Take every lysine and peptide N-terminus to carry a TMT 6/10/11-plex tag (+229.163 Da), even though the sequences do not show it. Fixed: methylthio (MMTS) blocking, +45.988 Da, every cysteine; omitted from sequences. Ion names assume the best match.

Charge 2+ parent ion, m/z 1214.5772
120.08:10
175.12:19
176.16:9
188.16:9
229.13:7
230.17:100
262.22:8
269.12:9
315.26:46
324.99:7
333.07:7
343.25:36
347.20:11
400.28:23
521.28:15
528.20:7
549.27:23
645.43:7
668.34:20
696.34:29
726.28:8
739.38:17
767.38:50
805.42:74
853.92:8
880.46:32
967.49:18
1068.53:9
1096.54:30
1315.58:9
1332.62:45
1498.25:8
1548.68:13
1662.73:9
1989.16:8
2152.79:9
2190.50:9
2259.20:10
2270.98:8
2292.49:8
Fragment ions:
- imm(F), 120.08
- y1, 175.12
- y2-NH3, 229.13
- tag ion, 230.17
- int. PGN, 269.12
- a1, 315.26
- b1, 343.25
- y3, 347.20
- b2, 400.28
- a3, 521.28
- int. PGNGSD, 528.20
- b3, 549.27
- a4, 668.34
- b4, 696.34
- a5, 739.38
- b5, 767.38
- y9, 805.42
- b6, 880.46
- b7, 967.49
- b8, 1096.54
- y15-NH3, 1315.58
- y15, 1332.62
- y17, 1548.68
Putative peptide: IGCFALSEPGNGSDAGAASTTAR - secure
Modifications: only the fixed ones; Calculated mass: 2427.1361 Da; Mass error: +1.5 ppm; Protein: Short-chain specific acyl-CoA dehydrogenase, mitochondrial (ACADS, A0A5F9C8K0); Location: 348-370; Protein's organism: Oryctolagus cuniculus; Observed mass: 2427.140 Da; Residues whose order the peaks leave open: P9-D14, A15-T20, T21-A22

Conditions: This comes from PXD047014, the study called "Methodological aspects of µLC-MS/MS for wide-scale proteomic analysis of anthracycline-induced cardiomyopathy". Sample: Oryctolagus cuniculus. LV myocardium lysed in SDC/urea, TCEP/MMTS, acetone precipitation, Lys-C/trypsin digestion, TMT 10-plex labelling and pooling, high-pH reversed-phase fractionation, microflow (HALO C18, 1 mm) or nanoflow LC on Q Exactive Plus, positive mode MS2. Sample details: strain: New Zealand White; material: left ventricular myocardium; tmt channels: daunorubicin-treated and saline control, 3 animals each. Digested with trypsin. MS2 fragmentation method: HCD.